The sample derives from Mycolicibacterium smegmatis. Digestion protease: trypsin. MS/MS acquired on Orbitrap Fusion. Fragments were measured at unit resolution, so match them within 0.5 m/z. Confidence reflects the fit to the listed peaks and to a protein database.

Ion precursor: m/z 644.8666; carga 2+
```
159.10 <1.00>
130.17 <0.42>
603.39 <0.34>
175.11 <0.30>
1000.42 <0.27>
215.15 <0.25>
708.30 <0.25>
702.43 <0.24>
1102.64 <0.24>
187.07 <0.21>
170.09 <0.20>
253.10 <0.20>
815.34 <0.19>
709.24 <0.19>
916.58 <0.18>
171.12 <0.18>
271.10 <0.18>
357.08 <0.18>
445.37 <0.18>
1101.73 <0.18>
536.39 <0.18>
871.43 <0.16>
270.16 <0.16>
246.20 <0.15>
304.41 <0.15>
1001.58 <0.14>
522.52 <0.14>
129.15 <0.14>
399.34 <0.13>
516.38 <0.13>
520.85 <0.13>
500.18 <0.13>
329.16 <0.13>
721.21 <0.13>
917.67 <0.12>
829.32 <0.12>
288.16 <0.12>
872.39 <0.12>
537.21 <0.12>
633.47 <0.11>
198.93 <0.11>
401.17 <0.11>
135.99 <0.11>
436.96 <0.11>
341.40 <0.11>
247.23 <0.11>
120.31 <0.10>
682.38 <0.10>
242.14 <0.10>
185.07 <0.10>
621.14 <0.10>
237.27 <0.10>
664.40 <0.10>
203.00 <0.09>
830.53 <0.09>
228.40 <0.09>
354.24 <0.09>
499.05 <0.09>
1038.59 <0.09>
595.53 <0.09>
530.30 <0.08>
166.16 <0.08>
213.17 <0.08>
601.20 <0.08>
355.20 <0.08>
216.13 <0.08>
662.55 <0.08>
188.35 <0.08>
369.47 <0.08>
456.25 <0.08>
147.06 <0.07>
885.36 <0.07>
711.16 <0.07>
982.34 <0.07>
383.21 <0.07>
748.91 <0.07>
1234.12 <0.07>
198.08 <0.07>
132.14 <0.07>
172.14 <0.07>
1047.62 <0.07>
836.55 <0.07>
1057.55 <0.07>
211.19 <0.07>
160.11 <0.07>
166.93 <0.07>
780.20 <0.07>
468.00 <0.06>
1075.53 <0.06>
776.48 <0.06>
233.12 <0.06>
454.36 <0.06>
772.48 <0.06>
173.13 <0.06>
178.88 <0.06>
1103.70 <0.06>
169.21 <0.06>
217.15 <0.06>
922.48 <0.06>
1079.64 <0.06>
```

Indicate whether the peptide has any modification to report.
None.

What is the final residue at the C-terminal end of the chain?
Lysine, symbol K.

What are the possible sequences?
VSWTLVSAGQLK - 0.99

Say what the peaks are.
147.06 y1, 445.37 y4, 516.38 y5, 603.39 y6, 702.43 y7, 916.58 y9, 1102.64 y10, 595.53 y11²⁺, 187.07 b2, 129.15 y1-H2O, 130.17 y1-NH3, 242.14 y2-H2O, 169.21 b2-H2O, 456.25 b4-H2O, 917.67 y9 isotope, 1103.70 y10 isotope

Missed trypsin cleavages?
Zero.

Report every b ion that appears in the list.
b2.